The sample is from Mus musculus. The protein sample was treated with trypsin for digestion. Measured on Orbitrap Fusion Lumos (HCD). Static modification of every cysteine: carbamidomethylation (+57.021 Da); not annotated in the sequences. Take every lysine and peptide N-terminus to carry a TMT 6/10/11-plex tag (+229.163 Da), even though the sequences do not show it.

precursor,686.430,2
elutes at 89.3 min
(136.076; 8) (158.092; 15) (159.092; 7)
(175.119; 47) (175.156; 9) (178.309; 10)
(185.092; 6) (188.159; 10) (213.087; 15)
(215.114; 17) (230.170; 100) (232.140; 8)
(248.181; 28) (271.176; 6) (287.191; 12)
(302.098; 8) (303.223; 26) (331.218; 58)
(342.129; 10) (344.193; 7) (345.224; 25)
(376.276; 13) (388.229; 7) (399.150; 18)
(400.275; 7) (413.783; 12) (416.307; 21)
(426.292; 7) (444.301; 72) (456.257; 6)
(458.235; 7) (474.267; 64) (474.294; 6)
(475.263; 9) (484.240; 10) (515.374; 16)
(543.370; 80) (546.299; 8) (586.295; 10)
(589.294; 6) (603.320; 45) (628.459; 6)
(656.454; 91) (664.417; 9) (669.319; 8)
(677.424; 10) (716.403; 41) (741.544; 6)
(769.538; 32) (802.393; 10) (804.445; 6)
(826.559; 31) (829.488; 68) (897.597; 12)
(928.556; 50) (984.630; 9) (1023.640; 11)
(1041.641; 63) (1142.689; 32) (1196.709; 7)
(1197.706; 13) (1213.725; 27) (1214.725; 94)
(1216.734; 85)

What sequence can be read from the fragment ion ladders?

Since the precursor at m/z 686.430 has charge 2+, its neutral mass is 1370.845 Da.

y ladder (C-terminus first), start = water + proton (19.018):
y1 175.119: +156.101 = R
y2 232.140: +57.021 = G
y? 388.229: +156.089 = a gap (could be R, or G + V, in either order)
y? 475.263: +87.034 = S
y? 546.299: +71.036 = A
y? 603.320: +57.021 = G
y? 716.403: +113.083 = L/I
y? 829.488: +113.085 = L/I
y? 928.556: +99.068 = V
Delta (MH+ - last y): 443.30 = a gap (could be L/I + T, after taking off the terminal +229.16, in either order)

b series, N-terminal end first, starting from the mass of a proton (1.007):
b1 331.218: +330.211 = T with the terminal +229.16
b2 444.301: +113.083 = L/I
b3 543.370: +99.069 = V
b4 656.454: +113.084 = L/I
b5 769.538: +113.084 = L/I
b6 826.559: +57.021 = G
b7 897.597: +71.038 = A
b8 984.630: +87.033 = S
b9 1041.641: +57.011 = G
The last b ion falls 312.20 short of MH+ minus water, which corresponds to perhaps R + R

The complement of y 232.140 lies 99.08 from b 1041.641: V

Matched peptide: TLVLIGASGVGR. Calculated mass: 1370.845 Da. Note that the steps do not separate L from I.

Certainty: secure
Peaks accounted for: {"158.092": "y1-NH3", "175.119": "y1", "215.114": "y2-NH3", "230.170": "tag ion", "232.140": "y2", "303.223": "a1", "331.218": "b1", "388.229": "y4", "416.307": "a2", "426.292": "b2-H2O", "444.301": "b2", "458.235": "y5-NH3", "475.263": "y5", "515.374": "a3", "543.370": "b3", "546.299": "y6", "586.295": "y7-NH3", "603.320": "y7", "628.459": "a4", "656.454": "b4", "677.424": "parent-H2O^2+", "716.403": "y8", "741.544": "a5", "769.538": "b5", "826.559": "b6", "829.488": "y9", "897.597": "b7", "928.556": "y10", "984.630": "b8", "1023.640": "b9-H2O", "1041.641": "b9"}